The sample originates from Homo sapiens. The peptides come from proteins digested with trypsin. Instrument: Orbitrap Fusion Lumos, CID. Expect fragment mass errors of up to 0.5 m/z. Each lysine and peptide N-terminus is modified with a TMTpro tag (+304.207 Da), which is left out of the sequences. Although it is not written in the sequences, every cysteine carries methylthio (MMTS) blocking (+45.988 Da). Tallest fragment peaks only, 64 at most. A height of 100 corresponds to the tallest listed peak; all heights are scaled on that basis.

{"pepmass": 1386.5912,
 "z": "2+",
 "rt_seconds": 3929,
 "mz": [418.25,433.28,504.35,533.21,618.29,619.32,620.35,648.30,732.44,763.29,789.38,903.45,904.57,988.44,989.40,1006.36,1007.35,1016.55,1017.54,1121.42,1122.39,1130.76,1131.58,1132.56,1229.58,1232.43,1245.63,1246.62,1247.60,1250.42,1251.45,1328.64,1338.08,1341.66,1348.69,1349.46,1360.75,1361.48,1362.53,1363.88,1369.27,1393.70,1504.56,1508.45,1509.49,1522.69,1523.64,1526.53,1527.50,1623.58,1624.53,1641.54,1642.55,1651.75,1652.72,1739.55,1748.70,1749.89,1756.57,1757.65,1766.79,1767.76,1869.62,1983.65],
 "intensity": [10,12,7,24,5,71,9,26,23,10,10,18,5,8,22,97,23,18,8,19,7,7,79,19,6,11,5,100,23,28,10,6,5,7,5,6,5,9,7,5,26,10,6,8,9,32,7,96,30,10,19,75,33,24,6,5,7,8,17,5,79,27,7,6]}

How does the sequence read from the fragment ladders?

The precursor sits at m/z 1386.5912 with charge 2+, so the neutral mass is 2771.168 Da.

y ladder (C-terminus first), start = water + proton (19.018):
y? 418.25: +399.23 = an unassigned stretch
y? 533.21: +114.96 = D
y? 648.30: +115.09 = D
y? 763.29: +114.99 = D
y? 1006.36: +243.07 = possibly D + Q, or E + N, or G + W, or R + S (order not shown)
y? 1121.42: +115.06 = D
y? 1250.42: +129.00 = E
y? 1526.53: +276.11 = possibly E + F, or E + M(+15.99), or L/I + Y (order not shown)
y? 1641.54: +115.01 = D
y? 1756.57: +115.03 = D
y? 1869.62: +113.05 = L/I
y? 1983.65: +114.03 = N
From: last y ion; to: whole peptide (MH+); difference: 788.53 = an unassigned stretch

b ladder from the N-terminus, baseline proton = 1.007:
b1 433.28: +432.27 = Q with the terminal +304.21
b2 504.35: +71.07 = A
b3 619.32: +114.97 = D
b4 732.44: +113.12 = L/I
b5 789.38: +56.94 = G
b6 903.45: +114.07 = N
b7 1016.55: +113.10 = L/I
b8 1131.58: +115.03 = D
b9 1246.62: +115.04 = D
b10 1393.70: +147.08 = F
b11 1522.69: +128.99 = E
b12 1651.75: +129.06 = E
b13 1766.79: +115.04 = D

The steps fix QADLGNLDDFEED[gap 243.07]DDD[gap 399.23], where a mass stands for residues that they leave open. Mass does not tell L from I, so L stands for either.

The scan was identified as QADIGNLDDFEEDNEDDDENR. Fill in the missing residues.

243.07: NE, 243.086 by calculation
399.23: ENR, 399.187 by calculation
Whole peptide: calculated 2771.160 Da, measured 2771.168.

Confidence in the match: 99%
Fragment annotation:
  418.25 y3
  533.21 y4
  648.30 y5
  763.29 y6
  1006.36 y8
  1121.42 y9
  1250.42 y10
  1526.53 y12
  1641.54 y13
  1756.57 y14
  1869.62 y15
  1983.65 y16
  433.28 b1
  504.35 b2
  619.32 b3
  732.44 b4
  789.38 b5
  903.45 b6
  1016.55 b7
  1131.58 b8
  1246.62 b9
  1393.70 b10
  1522.69 b11
  1651.75 b12
  1766.79 b13
  989.40 y8-NH3
  1232.43 y10-H2O
  1361.48 y11-H2O
  1508.45 y12-H2O
  1509.49 y12-NH3
  1623.58 y13-H2O
  1624.53 y13-NH3
  1739.55 y14-NH3
  1229.58 b9-NH3
  1504.56 b11-H2O
  1748.70 b13-H2O
  988.44 y8-H2O or a7
  620.35 b3 isotope
  904.57 b6 isotope
  1007.35 y8 isotope
  1017.54 b7 isotope
  1122.39 y9 isotope
  1132.56 b8 isotope
  1247.60 b9 isotope
  1251.45 y10 isotope
  1523.64 b11 isotope
  1527.50 y12 isotope
  1642.55 y13 isotope
  1652.72 b12 isotope
  1749.89 b13-H2O isotope
  1757.65 y14 isotope
  1767.76 b13 isotope